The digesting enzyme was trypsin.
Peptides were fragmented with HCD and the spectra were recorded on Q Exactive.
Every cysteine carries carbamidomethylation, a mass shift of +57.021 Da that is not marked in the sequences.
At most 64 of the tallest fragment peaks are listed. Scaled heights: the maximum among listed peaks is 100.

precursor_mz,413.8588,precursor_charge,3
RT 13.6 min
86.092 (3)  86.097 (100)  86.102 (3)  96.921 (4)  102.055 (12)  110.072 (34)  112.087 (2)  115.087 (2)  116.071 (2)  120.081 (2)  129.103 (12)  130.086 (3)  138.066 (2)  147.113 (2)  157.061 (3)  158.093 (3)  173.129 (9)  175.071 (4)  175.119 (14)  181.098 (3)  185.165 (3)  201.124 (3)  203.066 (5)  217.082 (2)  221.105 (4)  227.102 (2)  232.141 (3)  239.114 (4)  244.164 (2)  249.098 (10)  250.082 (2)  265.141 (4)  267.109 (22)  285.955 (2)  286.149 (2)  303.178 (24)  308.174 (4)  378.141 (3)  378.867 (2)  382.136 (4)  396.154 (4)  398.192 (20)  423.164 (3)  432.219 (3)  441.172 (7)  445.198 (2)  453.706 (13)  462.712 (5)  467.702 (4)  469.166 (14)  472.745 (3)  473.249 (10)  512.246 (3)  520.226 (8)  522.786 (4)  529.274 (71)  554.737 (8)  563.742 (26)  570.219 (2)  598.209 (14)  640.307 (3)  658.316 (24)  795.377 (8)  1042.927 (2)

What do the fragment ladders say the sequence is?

The precursor m/z of 413.8588 at charge 3+ translates to a neutral mass of 1238.555 Da.

From a start of water plus a proton (19.018), the y ions read from the C-terminal end:
y1 175.119: +156.101 = R
y2 303.178: +128.059 = Q
y3 432.219: +129.041 = E
y4 529.274: +97.055 = P
y5 658.316: +129.042 = E
y6 795.377: +137.061 = H
MH+ - last y ion: 444.18 = an unresolved gap

Series: b; read from: N-terminus; start: a proton (1.007):
b2 201.124: +200.117 = tentatively L/I + S, or T + V, order unknown
b4 445.198: +244.074 = tentatively D + E, or M(+15.99) + P, order unknown

Reading, N- to C-terminus: [200.117][244.074]HEPEQR (unresolved stretches are given as masses).

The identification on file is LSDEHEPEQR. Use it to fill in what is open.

- LS: calculated 200.116, observed 200.117
- DE: calculated 244.070, observed 244.074
Whole peptide: calculated 1238.553 Da, measured 1238.555.

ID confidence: 99%
Identified fragments:
m/z 86.10: L/I immonium
m/z 102.06: E immonium
m/z 110.07: H immonium
m/z 112.09: R-17 immonium
m/z 158.09: y1-17
m/z 173.13: a2
m/z 175.07: SD-28 internal
m/z 175.12: y1
m/z 201.12: b2
m/z 203.07: SD internal
m/z 227.10: EP internal
m/z 239.11: EH-28 internal
m/z 249.10: EH-18 internal
m/z 265.14: y4^2+
m/z 267.11: EH internal
m/z 286.15: y2-17
m/z 303.18: y2
m/z 378.14: EHE-18 internal
m/z 382.14: DEH internal
m/z 396.15: EHE internal
m/z 398.19: y6^2+
m/z 432.22: y3
m/z 445.20: b4
m/z 453.71: y7-18^2+
m/z 462.71: y7^2+
m/z 469.17: SDEH internal
m/z 512.25: y4-17
m/z 520.23: y8^2+
m/z 529.27: y4
m/z 554.74: y9-18^2+
m/z 563.74: y9^2+
m/z 640.31: y5-18
m/z 658.32: y5
m/z 795.38: y6